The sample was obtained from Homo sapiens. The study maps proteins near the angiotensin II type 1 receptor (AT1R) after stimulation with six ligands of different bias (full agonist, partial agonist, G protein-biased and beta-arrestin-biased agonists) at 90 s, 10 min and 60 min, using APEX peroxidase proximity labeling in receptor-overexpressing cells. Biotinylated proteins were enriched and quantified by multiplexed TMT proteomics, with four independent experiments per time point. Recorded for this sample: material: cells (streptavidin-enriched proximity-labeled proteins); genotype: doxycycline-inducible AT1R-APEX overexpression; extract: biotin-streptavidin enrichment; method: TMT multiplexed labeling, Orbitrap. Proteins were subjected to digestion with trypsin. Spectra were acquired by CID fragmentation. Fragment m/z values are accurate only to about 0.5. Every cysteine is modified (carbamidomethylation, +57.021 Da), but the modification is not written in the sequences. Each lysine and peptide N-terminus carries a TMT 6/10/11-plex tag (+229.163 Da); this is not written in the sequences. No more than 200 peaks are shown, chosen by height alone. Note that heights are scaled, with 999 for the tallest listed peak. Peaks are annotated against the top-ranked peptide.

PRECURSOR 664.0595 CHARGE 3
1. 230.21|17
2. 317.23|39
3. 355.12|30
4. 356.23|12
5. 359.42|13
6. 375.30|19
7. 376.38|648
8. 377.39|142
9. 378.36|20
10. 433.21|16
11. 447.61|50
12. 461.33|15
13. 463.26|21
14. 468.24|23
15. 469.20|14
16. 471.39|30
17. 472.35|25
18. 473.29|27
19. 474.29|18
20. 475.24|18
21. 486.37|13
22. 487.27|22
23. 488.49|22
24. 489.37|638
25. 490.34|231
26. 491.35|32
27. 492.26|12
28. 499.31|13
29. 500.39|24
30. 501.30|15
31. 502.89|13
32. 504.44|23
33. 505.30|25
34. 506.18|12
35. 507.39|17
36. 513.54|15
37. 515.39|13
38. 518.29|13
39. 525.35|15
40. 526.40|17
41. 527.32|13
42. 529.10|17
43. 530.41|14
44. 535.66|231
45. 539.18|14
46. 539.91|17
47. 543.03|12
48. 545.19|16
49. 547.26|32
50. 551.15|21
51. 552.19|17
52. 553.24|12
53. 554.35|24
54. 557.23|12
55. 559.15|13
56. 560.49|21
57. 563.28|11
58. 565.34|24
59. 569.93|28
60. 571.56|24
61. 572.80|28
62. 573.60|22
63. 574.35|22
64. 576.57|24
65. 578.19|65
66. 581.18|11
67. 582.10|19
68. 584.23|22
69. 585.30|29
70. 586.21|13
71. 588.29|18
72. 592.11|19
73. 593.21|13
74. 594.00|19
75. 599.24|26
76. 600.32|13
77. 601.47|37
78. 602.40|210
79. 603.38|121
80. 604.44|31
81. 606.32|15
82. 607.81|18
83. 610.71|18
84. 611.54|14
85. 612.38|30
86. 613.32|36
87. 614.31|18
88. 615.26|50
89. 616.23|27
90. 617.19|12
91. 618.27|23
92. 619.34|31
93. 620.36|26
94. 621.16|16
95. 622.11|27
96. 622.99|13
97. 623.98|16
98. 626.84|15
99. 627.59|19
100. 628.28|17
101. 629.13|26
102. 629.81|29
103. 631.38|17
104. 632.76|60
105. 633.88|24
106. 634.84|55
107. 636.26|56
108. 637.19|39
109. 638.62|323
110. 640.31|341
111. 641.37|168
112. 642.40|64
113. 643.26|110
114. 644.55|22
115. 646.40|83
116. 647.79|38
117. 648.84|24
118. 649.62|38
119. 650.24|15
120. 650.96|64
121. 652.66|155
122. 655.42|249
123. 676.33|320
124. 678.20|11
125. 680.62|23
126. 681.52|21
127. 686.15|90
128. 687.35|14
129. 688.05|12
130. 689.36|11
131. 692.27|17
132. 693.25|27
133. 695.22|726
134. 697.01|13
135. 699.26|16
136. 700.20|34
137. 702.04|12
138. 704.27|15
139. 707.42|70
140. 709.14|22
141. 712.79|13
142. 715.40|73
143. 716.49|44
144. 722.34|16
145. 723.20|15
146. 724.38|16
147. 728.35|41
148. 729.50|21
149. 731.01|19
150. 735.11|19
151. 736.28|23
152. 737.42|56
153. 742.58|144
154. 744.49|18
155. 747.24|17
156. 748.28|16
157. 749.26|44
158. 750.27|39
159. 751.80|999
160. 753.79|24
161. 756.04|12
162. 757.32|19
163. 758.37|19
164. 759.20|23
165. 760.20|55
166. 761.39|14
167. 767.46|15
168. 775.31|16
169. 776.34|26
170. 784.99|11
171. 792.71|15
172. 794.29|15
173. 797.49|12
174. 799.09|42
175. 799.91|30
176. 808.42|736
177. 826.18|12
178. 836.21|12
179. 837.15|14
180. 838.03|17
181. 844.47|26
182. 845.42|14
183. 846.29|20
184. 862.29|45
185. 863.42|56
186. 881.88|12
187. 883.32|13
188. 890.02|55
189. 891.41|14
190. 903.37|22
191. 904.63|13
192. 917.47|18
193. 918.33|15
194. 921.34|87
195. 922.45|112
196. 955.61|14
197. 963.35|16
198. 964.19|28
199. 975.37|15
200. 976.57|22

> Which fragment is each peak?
{"751.80": "b12 2+", "808.42": "b13 2+", "695.22": "b11 2+", "376.38": "y1", "489.37": "y2", "640.31": "b4", "638.62": "b10 2+", "676.33": "y10 2+", "490.34": "y2 isotope", "535.66": "y7 2+", "602.40": "y3", "641.37": "b4 isotope", "742.58": "b12-H2O 2+", "377.39": "y1 isotope", "686.15": "b11-H2O 2+", "921.34": "b7", "715.40": "y4", "737.42": "b5", "716.49": "y4 isotope", "317.23": "b1", "844.47": "y5", "845.42": "y5 isotope"}

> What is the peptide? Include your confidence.
  SPPEPPSPQEILIK | 0.99

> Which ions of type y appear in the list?
y1, y2, y3, y4, y5, y7 and y10.

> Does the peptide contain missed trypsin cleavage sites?
The peptide contains none.

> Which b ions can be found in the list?
b1, b4, b5, b7, b10, b11, b12 and b13.

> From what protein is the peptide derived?
Protein FAM171A2 (FAM171A2, A8MVW0), residues 31 to 44.